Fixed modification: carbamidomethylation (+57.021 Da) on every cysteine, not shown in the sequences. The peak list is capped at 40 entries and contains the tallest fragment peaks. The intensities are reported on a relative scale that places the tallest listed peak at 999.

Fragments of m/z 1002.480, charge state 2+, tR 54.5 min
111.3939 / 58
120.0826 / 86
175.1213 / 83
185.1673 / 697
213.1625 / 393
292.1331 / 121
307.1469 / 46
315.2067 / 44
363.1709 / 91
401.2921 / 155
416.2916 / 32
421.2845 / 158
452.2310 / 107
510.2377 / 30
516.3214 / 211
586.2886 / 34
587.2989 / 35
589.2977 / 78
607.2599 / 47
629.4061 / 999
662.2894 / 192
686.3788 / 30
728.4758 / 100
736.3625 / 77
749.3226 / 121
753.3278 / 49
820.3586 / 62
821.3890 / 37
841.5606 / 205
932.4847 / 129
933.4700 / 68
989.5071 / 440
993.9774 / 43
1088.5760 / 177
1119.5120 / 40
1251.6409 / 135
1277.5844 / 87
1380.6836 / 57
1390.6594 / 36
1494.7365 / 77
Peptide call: SGFAFNEYVGPVFHGGYR (high, 90%)
PTMs: none
Chemical formula: C95H126N24O25
Theoretical neutral mass: 2002.9326 Da
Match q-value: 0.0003
Precursor neutral mass: 2002.945 Da
Annotation:
m/z 120.0826: imm(F)
m/z 175.1213: y1
m/z 292.1331: b3
m/z 363.1709: b4
m/z 452.2310: y4
m/z 510.2377: b5
m/z 607.2599: b6-NH3
m/z 736.3625: y6
m/z 753.3278: b7
m/z 932.4847: y8
m/z 989.5071: y9
m/z 993.9774: parent-NH3++
m/z 1088.5760: y10
m/z 1251.6409: y11
m/z 1380.6836: y12
m/z 1494.7365: y13

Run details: Sample details: material: bacterial cells; medium: meat simulation medium; time: exponential growth phase. Enzyme used for proteolysis: trypsin. Recorded with HCD fragmentation (instrument: Q Exactive HF-X).